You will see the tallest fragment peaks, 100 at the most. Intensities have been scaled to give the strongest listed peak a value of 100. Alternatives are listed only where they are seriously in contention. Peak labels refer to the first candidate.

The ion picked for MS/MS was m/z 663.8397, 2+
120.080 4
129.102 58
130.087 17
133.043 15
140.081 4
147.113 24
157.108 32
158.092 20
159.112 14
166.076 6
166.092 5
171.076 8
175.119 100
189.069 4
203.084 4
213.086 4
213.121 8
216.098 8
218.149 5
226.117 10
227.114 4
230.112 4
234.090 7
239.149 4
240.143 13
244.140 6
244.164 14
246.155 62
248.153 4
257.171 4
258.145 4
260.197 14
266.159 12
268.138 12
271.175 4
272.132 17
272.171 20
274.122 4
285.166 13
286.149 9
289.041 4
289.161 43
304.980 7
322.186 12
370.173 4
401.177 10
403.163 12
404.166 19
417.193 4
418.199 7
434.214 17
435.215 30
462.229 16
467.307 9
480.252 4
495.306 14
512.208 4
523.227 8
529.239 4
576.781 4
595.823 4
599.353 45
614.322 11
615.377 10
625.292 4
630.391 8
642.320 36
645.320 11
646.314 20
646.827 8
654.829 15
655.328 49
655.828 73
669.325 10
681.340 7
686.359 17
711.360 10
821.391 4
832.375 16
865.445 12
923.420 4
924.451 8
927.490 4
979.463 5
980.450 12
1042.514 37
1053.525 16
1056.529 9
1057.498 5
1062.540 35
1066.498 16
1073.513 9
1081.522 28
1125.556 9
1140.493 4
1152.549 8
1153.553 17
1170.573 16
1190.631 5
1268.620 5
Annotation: y1-H2O+ (157.108) | y1-NH3+ (158.092) | y1+ (175.119) | y2+ (246.155) | a2+ (257.171) | b2-NH3+ (268.138) | b2+ (285.166) | y4+ (462.229) | a4+ (467.307) | b4+ (495.306) | b11++ (576.781) | parent-H2O++ (654.829) | parent-NH3++ (655.328) | parent-NH3++ isotope (655.828) | y8+ (832.375) | b8+ (865.445) | y10+ (1042.514) | a10+ (1053.525) | b10+ (1081.522) | b11+ (1152.549) | y11-NH3+ (1153.553) | y11+ (1170.573)
Call: RQPLPGSESEAR
How sure: confident
Modified residues: none; Molecular formula: C54H91N19O20; Monoisotopic mass: 1325.6688 Da; Mass error: -3.0 ppm; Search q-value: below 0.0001; Protein match: GPI ethanolamine phosphate transferase 3, catalytic subunit (Pigo, Q9JJI6); Location: 973-984; Species: Mus musculus

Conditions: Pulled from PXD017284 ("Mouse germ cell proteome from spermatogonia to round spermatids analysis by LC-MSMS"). The specimen is from Mus musculus. Conditions of this sample: material: male germ cells; time: round spermatids; fraction: fraction 1. For digestion, trypsin was used. Recorded with HCD fragmentation (instrument: Q Exactive HF).